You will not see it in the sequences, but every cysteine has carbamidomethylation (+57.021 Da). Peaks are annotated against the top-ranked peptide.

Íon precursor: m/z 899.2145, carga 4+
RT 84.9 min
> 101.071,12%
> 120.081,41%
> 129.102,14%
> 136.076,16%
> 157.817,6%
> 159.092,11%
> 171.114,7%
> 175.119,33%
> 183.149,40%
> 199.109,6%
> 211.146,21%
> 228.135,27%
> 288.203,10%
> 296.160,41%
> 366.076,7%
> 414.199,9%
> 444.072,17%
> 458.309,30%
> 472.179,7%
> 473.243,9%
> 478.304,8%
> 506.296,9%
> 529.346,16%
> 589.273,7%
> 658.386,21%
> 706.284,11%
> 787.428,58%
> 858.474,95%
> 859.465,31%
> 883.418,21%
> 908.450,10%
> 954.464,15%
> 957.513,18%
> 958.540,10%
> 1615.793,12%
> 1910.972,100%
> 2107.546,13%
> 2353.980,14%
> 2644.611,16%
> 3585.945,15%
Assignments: 175.12 y1 | 288.20 y2 | 458.31 y4 | 529.35 y5 | 658.39 y6 | 787.43 y7 | 858.47 y8 | 1910.97 y18 | 228.14 b2 | 171.11 int. AV | 183.15 int. PI-CO | 199.11 int. PT | 211.15 int. PI | 296.16 int. PPT | 414.20 int. NAEV | 473.24 int. PLFD | 506.30 int. PIPPT | 101.07 immonium Q | 120.08 immonium F
Sequence: INAEVEKMDMAIQPIPPTPLFDDAVAEEAGILR
ID confidence: probable, 90%
PTMs: none
Chemical formula: C159H257N39O51S2
Error: +3.7 ppm
Cleavages seen: 9 of 32
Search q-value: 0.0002
Source protein: Extracellular solute-binding protein (HMPREF9195_01649, A0AA87TEN7)
Precursor neutral mass: 3592.829 Da

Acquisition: Experimental condition: material: cell pellet. The proteins were cleaved with trypsin. Spectra from Q Exactive.